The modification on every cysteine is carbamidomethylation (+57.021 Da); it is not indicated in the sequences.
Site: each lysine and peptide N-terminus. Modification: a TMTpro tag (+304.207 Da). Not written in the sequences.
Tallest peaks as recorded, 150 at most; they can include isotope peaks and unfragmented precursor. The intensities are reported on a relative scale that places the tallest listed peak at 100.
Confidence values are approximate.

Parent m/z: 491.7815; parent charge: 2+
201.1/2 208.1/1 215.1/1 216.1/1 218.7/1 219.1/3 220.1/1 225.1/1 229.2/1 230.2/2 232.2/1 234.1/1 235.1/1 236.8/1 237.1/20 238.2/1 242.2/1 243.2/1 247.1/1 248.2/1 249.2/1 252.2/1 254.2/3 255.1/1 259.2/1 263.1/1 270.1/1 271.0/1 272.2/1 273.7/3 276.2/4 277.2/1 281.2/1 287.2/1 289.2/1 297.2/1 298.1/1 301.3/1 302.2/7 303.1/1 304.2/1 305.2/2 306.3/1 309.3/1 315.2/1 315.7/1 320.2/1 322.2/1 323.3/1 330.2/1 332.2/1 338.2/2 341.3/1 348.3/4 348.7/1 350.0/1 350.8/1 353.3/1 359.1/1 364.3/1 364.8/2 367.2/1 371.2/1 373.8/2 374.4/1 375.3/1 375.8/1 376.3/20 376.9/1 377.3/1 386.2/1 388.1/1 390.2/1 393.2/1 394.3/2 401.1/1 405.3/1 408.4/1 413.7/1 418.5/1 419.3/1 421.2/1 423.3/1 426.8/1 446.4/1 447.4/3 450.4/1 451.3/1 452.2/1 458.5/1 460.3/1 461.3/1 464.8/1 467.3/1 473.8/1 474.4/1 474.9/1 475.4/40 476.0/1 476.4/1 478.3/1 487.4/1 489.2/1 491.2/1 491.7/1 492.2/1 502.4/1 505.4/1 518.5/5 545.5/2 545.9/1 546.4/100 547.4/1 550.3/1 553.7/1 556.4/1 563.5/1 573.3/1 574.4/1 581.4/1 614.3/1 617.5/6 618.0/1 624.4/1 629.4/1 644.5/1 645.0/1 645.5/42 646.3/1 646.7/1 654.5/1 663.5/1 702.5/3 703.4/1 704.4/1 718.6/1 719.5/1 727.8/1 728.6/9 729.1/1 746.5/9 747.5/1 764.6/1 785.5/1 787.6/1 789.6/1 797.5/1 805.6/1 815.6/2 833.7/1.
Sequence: AVAVTSM 98%
Calculated monoisotopic mass: 981.5490 Da; Precursor error: -0.5 ppm; Intensity explained: 75%; Bonds covered: 5 of 6; Protein: Cytoplasmic dynein 1 intermediate chain 2 (DYNC1I2, Q13409); Position in protein: 431-437; Organism: Homo sapiens; Observed mass: 981.548 Da; Stretches of unproven order: S6-M7
Fragment annotation: 546.4 -> b3, 645.5 -> b4, 475.4 -> b2, 237.1 -> y2, 376.3 -> b1, 728.6 -> b5-H2O, 746.5 -> b5, 617.5 -> a4, 518.5 -> a3, 348.3 -> a1, 447.4 -> a2, 219.1 -> y2-H2O, 547.4 -> b3 M+1, 747.5 -> b5 M+1

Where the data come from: Organism of origin: Homo sapiens. Digest: trypsin. Spectra were recorded on Orbitrap Eclipse using HCD fragmentation. Fragments were measured at unit resolution, so match them within 0.5 m/z.